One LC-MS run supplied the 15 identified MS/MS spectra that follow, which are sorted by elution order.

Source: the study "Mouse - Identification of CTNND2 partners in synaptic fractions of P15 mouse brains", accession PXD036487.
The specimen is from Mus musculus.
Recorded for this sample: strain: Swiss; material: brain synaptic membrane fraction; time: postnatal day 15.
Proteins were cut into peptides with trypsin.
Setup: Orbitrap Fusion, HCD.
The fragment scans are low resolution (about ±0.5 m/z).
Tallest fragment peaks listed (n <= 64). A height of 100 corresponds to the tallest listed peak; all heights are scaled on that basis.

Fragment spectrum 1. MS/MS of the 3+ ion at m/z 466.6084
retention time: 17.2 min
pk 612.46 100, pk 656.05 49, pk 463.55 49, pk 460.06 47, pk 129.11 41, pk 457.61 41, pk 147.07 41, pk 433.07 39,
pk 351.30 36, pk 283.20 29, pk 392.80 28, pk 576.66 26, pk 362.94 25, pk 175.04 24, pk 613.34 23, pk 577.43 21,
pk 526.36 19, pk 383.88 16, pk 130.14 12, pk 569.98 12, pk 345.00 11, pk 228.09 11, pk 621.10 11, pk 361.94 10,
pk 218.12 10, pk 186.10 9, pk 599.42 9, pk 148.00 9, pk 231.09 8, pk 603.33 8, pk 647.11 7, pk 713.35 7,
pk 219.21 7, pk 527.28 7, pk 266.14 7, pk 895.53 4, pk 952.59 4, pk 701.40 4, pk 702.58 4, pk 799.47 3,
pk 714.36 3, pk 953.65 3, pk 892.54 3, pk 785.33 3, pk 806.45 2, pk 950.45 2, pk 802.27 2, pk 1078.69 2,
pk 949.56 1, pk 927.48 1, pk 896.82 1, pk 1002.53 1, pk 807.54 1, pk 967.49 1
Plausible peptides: {"SSATVGPKAPAVGKK": "98%"}
Molecular formula: C61H108N18O19
Bond coverage: 9 of 14
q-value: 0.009
Protein: Histone H2AX (H2ax, P27661)
Species: Mus musculus
What each peak is: 129.11 = y1-H2O, 147.07 = y1, 175.04 = b2, 218.12 = a3, 228.09 = b3-H2O, 351.30 = y11^3+, 526.36 = y11^2+, 576.66 = y12^2+, 599.42 = y6, 603.33 = y13-H2O^2+, 612.46 = y13^2+, 647.11 = y14-H2O^2+, 656.05 = y14^2+, 799.47 = b9, 895.53 = y9, 952.59 = y10, 953.65 = y10 M+1, 967.49 = b11

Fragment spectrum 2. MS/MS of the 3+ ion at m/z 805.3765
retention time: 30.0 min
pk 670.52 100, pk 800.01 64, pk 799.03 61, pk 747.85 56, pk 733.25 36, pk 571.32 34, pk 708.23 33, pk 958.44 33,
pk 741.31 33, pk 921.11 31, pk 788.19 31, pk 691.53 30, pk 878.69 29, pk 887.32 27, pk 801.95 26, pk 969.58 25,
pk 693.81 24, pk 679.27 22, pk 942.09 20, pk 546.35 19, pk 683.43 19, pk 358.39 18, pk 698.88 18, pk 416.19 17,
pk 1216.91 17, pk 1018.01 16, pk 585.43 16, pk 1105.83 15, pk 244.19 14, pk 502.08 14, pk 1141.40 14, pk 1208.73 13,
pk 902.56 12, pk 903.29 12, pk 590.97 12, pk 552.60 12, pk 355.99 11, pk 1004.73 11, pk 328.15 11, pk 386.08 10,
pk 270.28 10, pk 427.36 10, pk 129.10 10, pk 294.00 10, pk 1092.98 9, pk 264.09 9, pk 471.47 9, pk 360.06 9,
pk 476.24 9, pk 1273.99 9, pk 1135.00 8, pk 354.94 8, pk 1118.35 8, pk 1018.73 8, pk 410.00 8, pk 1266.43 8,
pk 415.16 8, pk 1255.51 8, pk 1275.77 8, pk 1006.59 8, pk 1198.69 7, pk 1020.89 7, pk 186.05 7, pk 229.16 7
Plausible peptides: {"RAQGGDGVLDATGEEANTNAENPK": "99%"}
Molecular formula: C96H156N32O41
Bond coverage: 9 of 23
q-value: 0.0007
Protein: Putative ATP-dependent RNA helicase DHX57 (Dhx57, Q6P5D3)
Species: Mus musculus
What each peak is: 129.10 = a1 or y1-H2O, 244.19 = y2, 328.15 = a3, 358.39 = y3, 571.32 = b12^2+, 585.43 = b6, 590.97 = b13-H2O^2+, 741.31 = b8, 887.32 = y8 or y17^2+, 958.44 = y9, 969.58 = b10, 1135.00 = b23^2+, 1141.40 = b12, 1198.69 = b13, 1255.51 = y12-H2O

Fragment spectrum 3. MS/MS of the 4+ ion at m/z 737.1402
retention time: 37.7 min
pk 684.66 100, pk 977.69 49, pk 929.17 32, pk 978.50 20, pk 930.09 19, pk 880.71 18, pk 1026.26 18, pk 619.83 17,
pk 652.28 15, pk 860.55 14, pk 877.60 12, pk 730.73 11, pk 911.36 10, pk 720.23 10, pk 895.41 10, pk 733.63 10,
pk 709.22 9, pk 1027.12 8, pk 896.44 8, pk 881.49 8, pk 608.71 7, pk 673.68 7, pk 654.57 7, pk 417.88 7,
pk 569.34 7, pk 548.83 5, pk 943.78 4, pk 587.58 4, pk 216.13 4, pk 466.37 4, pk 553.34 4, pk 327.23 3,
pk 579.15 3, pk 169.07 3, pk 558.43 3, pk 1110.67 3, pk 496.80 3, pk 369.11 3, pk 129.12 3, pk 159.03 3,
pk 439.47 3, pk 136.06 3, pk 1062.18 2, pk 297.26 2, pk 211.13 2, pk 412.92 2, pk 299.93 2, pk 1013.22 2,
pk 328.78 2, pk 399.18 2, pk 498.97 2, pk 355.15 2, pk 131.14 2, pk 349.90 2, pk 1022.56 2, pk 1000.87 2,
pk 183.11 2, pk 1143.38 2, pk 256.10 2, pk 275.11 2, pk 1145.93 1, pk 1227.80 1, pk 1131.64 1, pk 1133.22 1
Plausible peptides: {"SAPAQGGSAPAPPPPPTHTVQHEGFLLRK": "90%"}
Molecular formula: C132H205N39O38
Bond coverage: 10 of 28
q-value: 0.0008
Protein: Spectrin beta chain (Sptbn4, Q8VIE5)
Species: Mus musculus
What each peak is: 131.14 = a2, 159.03 = b2, 256.10 = b3, 327.23 = b4, 569.34 = b7, 619.83 = y16^3+, 652.28 = y17^3+, 684.66 = y18^3+, 709.22 = b9-H2O, 733.63 = y6, 860.55 = b19^2+, 877.60 = b11-H2O, 880.71 = y15^2+, 895.41 = b11, 929.17 = y16^2+, 977.69 = y17^2+, 1026.26 = y18^2+

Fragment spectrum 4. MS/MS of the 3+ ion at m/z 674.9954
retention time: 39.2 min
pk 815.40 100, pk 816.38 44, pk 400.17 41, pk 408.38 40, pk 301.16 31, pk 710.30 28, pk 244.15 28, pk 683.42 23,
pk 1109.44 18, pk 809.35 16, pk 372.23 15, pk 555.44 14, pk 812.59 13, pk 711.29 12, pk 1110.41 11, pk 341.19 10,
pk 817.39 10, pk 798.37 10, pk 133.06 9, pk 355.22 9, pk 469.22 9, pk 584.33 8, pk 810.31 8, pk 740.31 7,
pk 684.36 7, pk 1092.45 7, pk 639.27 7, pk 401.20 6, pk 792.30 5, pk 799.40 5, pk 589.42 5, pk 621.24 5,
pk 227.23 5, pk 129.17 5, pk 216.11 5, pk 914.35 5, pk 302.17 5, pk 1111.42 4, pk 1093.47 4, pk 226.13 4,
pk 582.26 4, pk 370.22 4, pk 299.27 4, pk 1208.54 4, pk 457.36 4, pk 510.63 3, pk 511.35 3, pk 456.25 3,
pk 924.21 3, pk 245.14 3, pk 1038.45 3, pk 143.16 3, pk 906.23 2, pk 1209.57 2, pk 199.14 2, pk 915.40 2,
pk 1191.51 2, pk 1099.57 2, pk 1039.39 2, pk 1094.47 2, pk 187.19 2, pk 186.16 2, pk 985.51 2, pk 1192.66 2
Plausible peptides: {"NEGVPENPSNAVPEKTQVN": "99%"}
Molecular formula: C84H135N25O33
Bond coverage: 10 of 18
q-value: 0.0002
Protein: Small ribosomal subunit protein uS15m (Mrps15, Q9DC71)
Species: Mus musculus
What each peak is: 133.06 = y1, 216.11 = a2, 226.13 = b2-H2O, 244.15 = b2, 301.16 = b3, 372.23 = a4, 400.17 = b4, 401.20 = b4 M+1, 408.38 = y7^2+, 469.22 = a5, 555.44 = b11^2+, 589.42 = y5, 740.31 = b7, 798.37 = y7-NH3, 799.40 = y7-NH3 M+1, 809.35 = a8, 812.59 = y15^2+, 815.40 = y7, 816.38 = y7 M+1, 914.35 = y8, 915.40 = y8 M+1, 985.51 = y9, 1038.45 = b10, 1039.39 = b10 M+1, 1092.45 = b11-NH3, 1093.47 = b11-NH3 M+1, 1099.57 = y10, 1109.44 = b11, 1110.41 = b11 M+1, 1191.51 = b12-NH3, 1192.66 = b12-NH3 M+1, 1208.54 = b12, 1209.57 = b12 M+1

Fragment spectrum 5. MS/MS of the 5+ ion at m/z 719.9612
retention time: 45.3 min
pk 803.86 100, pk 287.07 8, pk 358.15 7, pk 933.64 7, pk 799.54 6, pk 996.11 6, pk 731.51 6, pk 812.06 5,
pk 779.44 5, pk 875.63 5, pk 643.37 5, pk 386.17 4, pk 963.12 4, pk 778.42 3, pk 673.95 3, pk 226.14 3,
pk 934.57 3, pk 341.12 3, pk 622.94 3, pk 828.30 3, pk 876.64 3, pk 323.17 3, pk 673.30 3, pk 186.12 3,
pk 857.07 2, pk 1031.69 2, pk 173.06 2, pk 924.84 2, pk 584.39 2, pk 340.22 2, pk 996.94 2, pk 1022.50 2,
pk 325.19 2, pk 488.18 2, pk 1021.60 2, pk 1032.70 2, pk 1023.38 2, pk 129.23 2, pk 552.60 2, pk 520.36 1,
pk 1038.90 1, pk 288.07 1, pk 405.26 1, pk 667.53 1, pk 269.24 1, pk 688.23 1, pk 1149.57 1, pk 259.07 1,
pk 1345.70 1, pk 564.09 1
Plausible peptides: {"GDNVPQVNGENTERHAQPPPLPVQKDPELYEK": "90%"}
Molecular formula: C156H243N45O53
Bond coverage: 9 of 31
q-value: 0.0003
Protein: SR-related and CTD-associated factor 8 (Scaf8, Q6DID3)
Species: Mus musculus
What each peak is: 173.06 = b2, 287.07 = b3, 341.12 = y5^2+, 358.15 = a4, 386.17 = b4, 673.30 = y11^2+, 778.42 = y6, 924.84 = y24^3+, 963.12 = y25^3+, 996.11 = y26^3+

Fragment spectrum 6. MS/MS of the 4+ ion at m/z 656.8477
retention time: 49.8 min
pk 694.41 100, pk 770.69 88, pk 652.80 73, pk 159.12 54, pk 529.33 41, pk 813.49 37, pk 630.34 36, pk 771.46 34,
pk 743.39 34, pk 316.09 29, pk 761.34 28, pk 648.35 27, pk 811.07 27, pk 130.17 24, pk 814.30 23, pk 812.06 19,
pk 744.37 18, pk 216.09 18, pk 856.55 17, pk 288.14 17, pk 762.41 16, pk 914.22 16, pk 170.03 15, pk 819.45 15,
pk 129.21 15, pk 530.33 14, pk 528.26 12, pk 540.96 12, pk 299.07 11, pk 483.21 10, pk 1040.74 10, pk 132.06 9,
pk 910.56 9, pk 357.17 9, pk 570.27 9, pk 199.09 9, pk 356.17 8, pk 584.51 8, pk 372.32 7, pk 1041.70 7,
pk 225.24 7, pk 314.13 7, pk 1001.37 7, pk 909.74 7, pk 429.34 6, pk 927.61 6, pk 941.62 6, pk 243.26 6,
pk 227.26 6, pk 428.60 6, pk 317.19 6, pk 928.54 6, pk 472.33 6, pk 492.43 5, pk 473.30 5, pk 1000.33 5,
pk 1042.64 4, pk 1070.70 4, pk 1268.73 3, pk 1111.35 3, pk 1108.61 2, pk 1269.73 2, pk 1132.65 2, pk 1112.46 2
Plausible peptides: {"WEGGDPGVSNQKTPTTILLTPERK": "90%"}
Molecular formula: C115H186N32O38
Bond coverage: 10 of 23
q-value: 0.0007
Protein: Heat shock 70 kDa protein 12A (Hspa12a, Q8K0U4)
Species: Mus musculus
What each peak is: 130.17 = y1-NH3, 159.12 = immonium W, 288.14 = a2, 299.07 = b2-NH3, 316.09 = b2, 372.32 = y6^2+, 529.33 = y4, 530.33 = y4 M+1, 630.34 = y5, 694.41 = y19^3+, 743.39 = y6, 744.37 = y6 M+1, 770.69 = y22^3+, 813.49 = y14^2+, 819.45 = b16-H2O^2+, 856.55 = y7, 914.22 = y16^2+, 941.62 = b18^2+, 1040.74 = y19^2+, 1070.70 = y9, 1268.73 = y11, 1269.73 = y11 M+1

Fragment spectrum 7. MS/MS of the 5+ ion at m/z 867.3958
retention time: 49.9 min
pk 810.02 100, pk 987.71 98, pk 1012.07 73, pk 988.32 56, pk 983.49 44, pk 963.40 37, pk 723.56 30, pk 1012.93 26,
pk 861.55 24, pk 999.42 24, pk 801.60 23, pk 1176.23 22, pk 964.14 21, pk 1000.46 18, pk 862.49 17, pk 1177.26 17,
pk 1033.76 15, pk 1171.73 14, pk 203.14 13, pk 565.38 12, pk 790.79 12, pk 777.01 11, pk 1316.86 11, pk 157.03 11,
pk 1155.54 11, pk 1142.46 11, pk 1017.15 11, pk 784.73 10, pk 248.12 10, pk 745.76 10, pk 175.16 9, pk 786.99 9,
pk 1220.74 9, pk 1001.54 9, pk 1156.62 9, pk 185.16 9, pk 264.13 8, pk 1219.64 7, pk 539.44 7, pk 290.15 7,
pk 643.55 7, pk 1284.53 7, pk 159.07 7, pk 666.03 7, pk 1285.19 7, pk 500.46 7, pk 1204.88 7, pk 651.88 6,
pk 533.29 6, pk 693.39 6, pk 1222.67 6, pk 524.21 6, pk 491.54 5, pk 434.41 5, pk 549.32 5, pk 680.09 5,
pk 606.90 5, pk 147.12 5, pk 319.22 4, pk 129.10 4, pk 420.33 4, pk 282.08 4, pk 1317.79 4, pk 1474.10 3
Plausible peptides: {"MASPPPSGPPSAAHTPFHQSPVEEKSEPQDFQEDSWGDTK": "90%"}
Molecular formula: C189H274N50O66S
Bond coverage: 13 of 39
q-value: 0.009
Protein: Microtubule-associated protein 1A (Map1a, Q9QYR6)
Species: Mus musculus
What each peak is: 129.10 = y1-H2O, 147.12 = y1, 159.07 = immonium W, 175.16 = a2, 185.16 = b2-H2O, 203.14 = b2, 248.12 = y2, 290.15 = b3, 420.33 = y4, 533.29 = y9^2+, 606.90 = y10^2+, 643.55 = b14^2+, 693.39 = y6, 777.01 = y13^2+, 784.73 = y20^3+, 988.32 = b11-H2O, 1017.15 = y26^3+, 1176.23 = y20^2+, 1222.67 = y33^3+, 1474.10 = y25^2+

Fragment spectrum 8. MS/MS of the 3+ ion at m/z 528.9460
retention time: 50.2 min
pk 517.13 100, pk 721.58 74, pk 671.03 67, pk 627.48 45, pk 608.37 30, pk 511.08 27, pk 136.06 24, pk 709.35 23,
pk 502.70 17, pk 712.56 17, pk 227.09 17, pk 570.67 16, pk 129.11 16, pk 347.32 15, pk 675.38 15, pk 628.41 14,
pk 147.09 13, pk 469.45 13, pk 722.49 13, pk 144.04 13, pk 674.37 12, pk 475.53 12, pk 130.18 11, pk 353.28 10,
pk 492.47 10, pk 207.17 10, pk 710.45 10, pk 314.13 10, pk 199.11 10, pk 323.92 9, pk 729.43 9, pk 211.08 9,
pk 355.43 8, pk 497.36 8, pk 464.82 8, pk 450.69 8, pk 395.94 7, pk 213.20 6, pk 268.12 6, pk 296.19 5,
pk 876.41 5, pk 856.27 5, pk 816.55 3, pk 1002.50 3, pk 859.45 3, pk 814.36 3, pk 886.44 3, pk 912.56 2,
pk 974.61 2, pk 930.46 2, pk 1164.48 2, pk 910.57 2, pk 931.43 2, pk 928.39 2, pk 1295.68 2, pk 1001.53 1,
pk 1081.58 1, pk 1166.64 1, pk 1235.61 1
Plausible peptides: {"(ac)-TTSIRQFTSSSSIK": "99%"}
Molecular formula: C67H113N19O25
Bond coverage: 9 of 13
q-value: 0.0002
Protein: Keratin, type I cytoskeletal 17 (KRT17, Q04695)
Species: Homo sapiens
What each peak is: 129.11 = y1-H2O, 144.04 = b1, 147.09 = y1, 227.09 = b2-H2O, 314.13 = b3-H2O, 347.32 = y3, 355.43 = y7^2+, 570.67 = y10^2+, 608.37 = y6, 627.48 = y11^2+, 671.03 = y12^2+, 709.35 = y7, 710.45 = y7 M+1, 712.56 = y13-H2O^2+, 721.58 = y13^2+, 729.43 = b6, 859.45 = b7-NH3, 876.41 = b7

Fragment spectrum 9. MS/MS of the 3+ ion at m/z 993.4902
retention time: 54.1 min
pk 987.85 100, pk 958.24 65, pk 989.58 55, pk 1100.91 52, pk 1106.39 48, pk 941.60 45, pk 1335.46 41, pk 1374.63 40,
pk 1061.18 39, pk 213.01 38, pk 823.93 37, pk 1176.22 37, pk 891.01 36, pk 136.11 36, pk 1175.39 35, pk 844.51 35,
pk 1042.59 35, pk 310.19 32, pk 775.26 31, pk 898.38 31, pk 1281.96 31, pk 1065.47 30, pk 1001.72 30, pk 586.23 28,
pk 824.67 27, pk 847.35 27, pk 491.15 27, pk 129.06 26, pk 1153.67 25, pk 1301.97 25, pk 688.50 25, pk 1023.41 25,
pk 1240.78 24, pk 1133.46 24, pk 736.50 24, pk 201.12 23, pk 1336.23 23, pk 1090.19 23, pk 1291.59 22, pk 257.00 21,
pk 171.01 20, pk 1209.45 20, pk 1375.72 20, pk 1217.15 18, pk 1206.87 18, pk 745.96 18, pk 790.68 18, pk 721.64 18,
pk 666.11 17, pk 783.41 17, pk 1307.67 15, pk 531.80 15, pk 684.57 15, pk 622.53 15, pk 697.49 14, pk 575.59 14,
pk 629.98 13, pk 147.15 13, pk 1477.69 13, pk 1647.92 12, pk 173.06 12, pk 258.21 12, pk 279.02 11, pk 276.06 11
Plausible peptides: {"GLSLSRFSWGAEGQKPGFGYGGRASDYK": "90%"}
Molecular formula: C134H196N38O40
Bond coverage: 6 of 27
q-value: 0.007
What each peak is: 129.06 = y1-H2O, 136.11 = immonium Y, 147.15 = y1, 171.01 = b2, 213.01 = y3^2+, 310.19 = y2, 844.51 = y16^2+, 987.85 = precursor-H2O^3+, 1291.59 = b12, 1335.46 = b26^2+, 1374.63 = y13, 1375.72 = y13 M+1

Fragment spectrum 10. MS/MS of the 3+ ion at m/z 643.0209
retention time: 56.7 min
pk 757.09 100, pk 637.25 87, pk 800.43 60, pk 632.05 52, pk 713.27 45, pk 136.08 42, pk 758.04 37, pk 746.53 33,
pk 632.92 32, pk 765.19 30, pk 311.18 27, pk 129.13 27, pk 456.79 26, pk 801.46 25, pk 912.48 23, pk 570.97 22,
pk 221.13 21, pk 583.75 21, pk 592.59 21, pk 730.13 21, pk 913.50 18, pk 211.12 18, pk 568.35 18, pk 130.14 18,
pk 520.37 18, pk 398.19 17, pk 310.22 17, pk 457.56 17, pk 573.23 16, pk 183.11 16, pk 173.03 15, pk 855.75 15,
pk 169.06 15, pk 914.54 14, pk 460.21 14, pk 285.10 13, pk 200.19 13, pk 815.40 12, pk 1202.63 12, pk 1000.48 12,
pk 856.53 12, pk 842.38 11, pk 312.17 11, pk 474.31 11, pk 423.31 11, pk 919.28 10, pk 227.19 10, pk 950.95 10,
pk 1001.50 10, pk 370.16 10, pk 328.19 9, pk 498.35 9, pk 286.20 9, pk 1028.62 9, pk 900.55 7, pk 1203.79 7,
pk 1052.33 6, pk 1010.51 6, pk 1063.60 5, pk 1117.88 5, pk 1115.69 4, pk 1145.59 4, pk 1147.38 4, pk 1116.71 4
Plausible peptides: {"QAQSPGGVSSEVEVLKALK": "90%"}
Molecular formula: C83H143N23O29
Bond coverage: 6 of 18
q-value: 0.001
Protein: Liprin-alpha-3 (Ppfia3, P60469)
Species: Mus musculus
What each peak is: 129.13 = y1-H2O, 183.11 = b2-NH3, 200.19 = b2, 310.22 = b3-H2O, 311.18 = b3-NH3, 328.19 = b3, 637.25 = precursor-H2O^3+, 757.09 = y15^2+, 800.43 = y7 or y16^2+, 1028.62 = y9, 1115.69 = y10, 1116.71 = y10 M+1, 1202.63 = y11, 1203.79 = y11 M+1

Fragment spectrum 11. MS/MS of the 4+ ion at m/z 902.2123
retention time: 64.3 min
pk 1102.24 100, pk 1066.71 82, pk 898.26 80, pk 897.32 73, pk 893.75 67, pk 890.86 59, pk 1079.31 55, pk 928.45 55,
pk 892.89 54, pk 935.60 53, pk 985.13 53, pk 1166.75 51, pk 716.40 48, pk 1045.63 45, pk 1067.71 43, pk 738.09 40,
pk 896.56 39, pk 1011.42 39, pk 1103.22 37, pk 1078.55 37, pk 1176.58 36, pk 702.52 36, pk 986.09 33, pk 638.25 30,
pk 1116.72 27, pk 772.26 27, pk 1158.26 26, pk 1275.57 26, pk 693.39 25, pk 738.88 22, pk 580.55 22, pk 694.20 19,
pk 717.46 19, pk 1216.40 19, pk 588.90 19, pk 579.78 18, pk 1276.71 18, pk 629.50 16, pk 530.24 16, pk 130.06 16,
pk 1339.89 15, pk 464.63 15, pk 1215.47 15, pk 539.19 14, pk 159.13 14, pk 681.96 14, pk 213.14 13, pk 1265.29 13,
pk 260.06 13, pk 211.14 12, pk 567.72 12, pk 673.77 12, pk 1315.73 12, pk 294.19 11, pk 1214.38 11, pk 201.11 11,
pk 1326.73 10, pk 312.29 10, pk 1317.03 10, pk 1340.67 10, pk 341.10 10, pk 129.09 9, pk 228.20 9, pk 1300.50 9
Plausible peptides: {"TGTLTTNRMTVVQAYVGDVHYKEIPDPSSINAK": "90%"}
Molecular formula: C157H253N43O52S
Bond coverage: 15 of 32
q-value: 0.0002
Protein: Plasma membrane calcium-transporting ATPase 2 (Atp2b2, Q9R0K7)
Species: Mus musculus
What each peak is: 129.09 = y1-H2O, 130.06 = y1-NH3, 159.13 = b2, 201.11 = y2-NH3, 260.06 = b3, 464.63 = y9^2+, 539.19 = b10^2+, 588.90 = b11^2+, 638.25 = b12^2+, 702.52 = b13^2+, 716.40 = y7, 717.46 = y7 M+1, 738.09 = b14^2+, 893.75 = b24^3+, 897.32 = b17^2+, 928.45 = y9, 935.60 = y17^2+, 985.13 = y18^2+, 1011.42 = y27^3+, 1066.71 = y19^2+, 1078.55 = y29^3+, 1102.24 = y20^2+, 1176.58 = b11, 1215.47 = y22^2+, 1265.29 = y23^2+, 1275.57 = b12, 1276.71 = b12 M+1, 1315.73 = y24^2+, 1339.89 = b24^2+

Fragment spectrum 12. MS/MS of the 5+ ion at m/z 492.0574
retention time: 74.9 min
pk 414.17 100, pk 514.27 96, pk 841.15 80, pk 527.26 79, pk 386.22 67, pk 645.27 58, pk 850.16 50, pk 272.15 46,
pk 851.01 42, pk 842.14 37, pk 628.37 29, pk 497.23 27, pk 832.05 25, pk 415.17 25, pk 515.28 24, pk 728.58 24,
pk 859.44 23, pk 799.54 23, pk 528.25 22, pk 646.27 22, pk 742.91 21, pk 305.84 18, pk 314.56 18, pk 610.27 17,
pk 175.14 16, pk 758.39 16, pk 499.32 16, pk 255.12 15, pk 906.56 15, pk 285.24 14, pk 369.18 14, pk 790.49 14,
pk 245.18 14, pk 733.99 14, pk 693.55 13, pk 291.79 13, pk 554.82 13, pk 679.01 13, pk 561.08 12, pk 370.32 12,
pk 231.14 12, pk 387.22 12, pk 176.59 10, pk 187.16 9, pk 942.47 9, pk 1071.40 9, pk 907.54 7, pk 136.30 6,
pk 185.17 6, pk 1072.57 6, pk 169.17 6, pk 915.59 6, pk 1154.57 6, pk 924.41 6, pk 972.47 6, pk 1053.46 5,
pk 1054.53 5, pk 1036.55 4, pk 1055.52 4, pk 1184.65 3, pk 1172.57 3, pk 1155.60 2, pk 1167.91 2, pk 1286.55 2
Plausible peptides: {"RAGELTEDEVERVITIMQNPR": "99%"}
Molecular formula: C102H174N32O36S
Bond coverage: 15 of 20
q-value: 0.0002
What each peak is: 175.14 = y1, 255.12 = y2-NH3, 272.15 = y2, 285.24 = b3, 369.18 = y3-NH3, 386.22 = y3, 387.22 = y3 M+1, 414.17 = b4, 415.17 = b4 M+1, 497.23 = y4-NH3, 499.32 = a5, 514.27 = y4, 515.28 = y4 M+1, 527.26 = b5, 528.25 = b5 M+1, 610.27 = b6-H2O or y15^3+, 628.37 = b6, 645.27 = y5, 646.27 = y5 M+1, 679.01 = y11^2+, 693.55 = b12^2+, 728.58 = y12^2+, 733.99 = b13-H2O^2+, 742.91 = b13^2+, 758.39 = y6, 790.49 = b14-H2O^2+, 799.54 = b14^2+, 841.15 = b15-H2O^2+, 850.16 = b15^2+, 859.44 = y7

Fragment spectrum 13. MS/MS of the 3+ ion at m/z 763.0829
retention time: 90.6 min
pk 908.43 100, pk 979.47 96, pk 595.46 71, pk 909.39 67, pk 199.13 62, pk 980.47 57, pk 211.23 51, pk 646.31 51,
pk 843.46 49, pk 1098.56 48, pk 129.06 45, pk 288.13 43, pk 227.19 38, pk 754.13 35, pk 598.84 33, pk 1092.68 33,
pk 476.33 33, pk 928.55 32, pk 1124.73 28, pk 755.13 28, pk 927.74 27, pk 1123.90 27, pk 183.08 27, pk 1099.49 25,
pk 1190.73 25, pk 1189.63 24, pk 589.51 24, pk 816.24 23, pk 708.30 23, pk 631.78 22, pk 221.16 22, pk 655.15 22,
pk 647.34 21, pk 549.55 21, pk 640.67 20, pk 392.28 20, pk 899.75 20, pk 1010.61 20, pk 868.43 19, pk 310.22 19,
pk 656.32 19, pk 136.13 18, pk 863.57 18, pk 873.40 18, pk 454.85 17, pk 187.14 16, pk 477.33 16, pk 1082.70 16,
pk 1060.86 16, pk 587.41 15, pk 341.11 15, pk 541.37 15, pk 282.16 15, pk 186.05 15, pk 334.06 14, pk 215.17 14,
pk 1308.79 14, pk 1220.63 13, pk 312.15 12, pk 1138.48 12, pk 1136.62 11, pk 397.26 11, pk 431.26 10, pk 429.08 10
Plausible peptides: {"LLKGPPTFEDPLAFDGLSLTR": "90%"}
Molecular formula: C106H167N25O31
Bond coverage: 7 of 20
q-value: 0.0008
Protein: Ecotropic viral integration site 5 like (Evi5l, H3BKQ3)
Species: Mus musculus
What each peak is: 199.13 = a2, 227.19 = b2, 454.85 = y8^2+, 476.33 = y4, 589.51 = b11-H2O^2+ or y5, 595.46 = y11^2+, 646.31 = y6, 647.34 = y6 M+1, 655.15 = b12^2+, 708.30 = y13-H2O^2+, 908.43 = y8, 909.39 = y8 M+1, 979.47 = y9, 980.47 = y9 M+1, 1092.68 = y10, 1098.56 = b10, 1099.49 = b10 M+1, 1189.63 = y11, 1308.79 = b12

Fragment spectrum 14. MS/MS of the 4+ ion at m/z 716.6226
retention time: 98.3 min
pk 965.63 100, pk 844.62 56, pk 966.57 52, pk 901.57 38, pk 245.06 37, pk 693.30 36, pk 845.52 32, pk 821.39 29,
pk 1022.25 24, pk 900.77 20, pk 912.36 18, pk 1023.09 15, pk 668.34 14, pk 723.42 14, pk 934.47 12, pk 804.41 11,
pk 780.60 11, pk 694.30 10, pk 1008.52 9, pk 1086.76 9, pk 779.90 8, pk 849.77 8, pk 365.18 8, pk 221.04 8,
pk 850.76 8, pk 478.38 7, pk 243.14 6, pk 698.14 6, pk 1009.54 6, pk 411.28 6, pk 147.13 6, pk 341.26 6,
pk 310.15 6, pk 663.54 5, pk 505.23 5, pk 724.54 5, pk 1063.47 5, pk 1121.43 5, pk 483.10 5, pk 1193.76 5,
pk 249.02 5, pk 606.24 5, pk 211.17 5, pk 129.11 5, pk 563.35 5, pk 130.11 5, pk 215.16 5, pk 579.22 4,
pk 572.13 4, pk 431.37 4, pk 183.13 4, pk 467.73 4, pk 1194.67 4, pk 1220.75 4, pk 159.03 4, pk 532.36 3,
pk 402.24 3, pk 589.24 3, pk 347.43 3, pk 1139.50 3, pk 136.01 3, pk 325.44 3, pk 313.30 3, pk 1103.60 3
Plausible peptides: {"SEISELRRTMQNLEIELQSQLSMK": "99%"}
Molecular formula: C119H207N35O42S2
Bond coverage: 11 of 23
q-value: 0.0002
What each peak is: 129.11 = y1-H2O, 147.13 = y1, 183.13 = y3^2+, 365.18 = y3, 411.28 = y7^2+, 467.73 = y8^2+, 478.38 = y4, 532.36 = y9^2+, 606.24 = y5, 693.30 = y6, 694.30 = y6 M+1, 723.42 = b12^2+, 779.90 = b13^2+, 804.41 = y7-NH3, 821.39 = y7, 844.62 = b14^2+, 900.77 = b15^2+ or b23-H2O^3+, 934.47 = y8, 965.63 = b16^2+, 1022.25 = b17^2+, 1063.47 = y9, 1193.76 = b20^2+

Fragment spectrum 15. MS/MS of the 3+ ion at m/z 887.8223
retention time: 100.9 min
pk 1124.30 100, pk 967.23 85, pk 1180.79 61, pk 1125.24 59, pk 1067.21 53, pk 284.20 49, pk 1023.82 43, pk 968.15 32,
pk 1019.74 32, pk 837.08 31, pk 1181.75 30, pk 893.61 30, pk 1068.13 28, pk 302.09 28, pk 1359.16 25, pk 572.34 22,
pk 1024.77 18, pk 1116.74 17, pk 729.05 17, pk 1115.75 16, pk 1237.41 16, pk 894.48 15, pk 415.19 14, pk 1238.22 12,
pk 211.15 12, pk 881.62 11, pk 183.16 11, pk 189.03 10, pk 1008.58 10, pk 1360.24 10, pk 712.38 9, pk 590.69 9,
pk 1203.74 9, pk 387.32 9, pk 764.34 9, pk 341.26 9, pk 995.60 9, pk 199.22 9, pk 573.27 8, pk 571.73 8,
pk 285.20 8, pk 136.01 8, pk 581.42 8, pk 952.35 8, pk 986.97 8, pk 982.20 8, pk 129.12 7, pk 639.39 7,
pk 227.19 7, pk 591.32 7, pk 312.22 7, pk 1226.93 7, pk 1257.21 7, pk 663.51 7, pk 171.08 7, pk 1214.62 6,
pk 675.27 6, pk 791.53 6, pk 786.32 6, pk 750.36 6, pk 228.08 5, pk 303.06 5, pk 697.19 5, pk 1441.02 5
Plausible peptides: {"STLINSLFLTDLYPERIIPGAAEK": "90%"}
Molecular formula: C122H197N29O37
Bond coverage: 11 of 23
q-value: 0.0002
Protein: Septin-2 (Septin2, P42208)
Species: Mus musculus
What each peak is: 129.12 = y1-H2O, 136.01 = immonium Y, 171.08 = b2-H2O, 189.03 = b2, 284.20 = b3-H2O, 302.09 = b3, 415.19 = b4, 572.34 = y6, 573.27 = y6 M+1, 663.51 = y12-H2O^2+, 712.38 = b7-NH3, 729.05 = y13^2+, 786.32 = y14^2+, 837.08 = y15^2+, 893.61 = y16^2+, 967.23 = y17^2+, 1023.82 = y18^2+, 1067.21 = y19^2+, 1124.30 = y20^2+, 1180.79 = y21^2+ or y11, 1237.41 = y22^2+